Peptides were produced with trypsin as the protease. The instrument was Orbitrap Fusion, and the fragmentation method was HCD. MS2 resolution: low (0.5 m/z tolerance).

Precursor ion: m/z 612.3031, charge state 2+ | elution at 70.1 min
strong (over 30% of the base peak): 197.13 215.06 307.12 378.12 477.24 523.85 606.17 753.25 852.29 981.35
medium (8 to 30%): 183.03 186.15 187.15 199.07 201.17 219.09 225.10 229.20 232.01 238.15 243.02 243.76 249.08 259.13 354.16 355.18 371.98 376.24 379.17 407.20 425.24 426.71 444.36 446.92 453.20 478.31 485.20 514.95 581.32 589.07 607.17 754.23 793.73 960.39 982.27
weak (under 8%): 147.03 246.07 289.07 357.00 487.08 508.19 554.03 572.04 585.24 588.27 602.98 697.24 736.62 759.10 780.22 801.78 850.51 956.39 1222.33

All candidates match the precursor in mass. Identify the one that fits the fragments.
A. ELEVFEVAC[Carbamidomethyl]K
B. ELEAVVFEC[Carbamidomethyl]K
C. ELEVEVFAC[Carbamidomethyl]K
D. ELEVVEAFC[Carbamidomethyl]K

Chosen: A (ELEVFEVAC[Carbamidomethyl]K). The number of matched b and y ions is 11 for A, 7 for B, 9 for C and 8 for D.

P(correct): 99%
Ion assignments: 147.03: y1, 215.06: a2, 225.10: b2-H2O, 243.02: b2, 289.07: y2-H2O, 307.12: y2, 354.16: b3-H2O, 371.98: b3, 378.12: y3, 379.17: y3 isotope, 426.71: y7++, 453.20: b4-H2O, 477.24: y4, 478.31: y4 isotope, 588.27: y5-H2O, 589.07: y5-NH3, 606.17: y5, 607.17: y5 isotope, 753.25: y6, 754.23: y6 isotope, 852.29: y7, 981.35: y8, 982.27: y8 isotope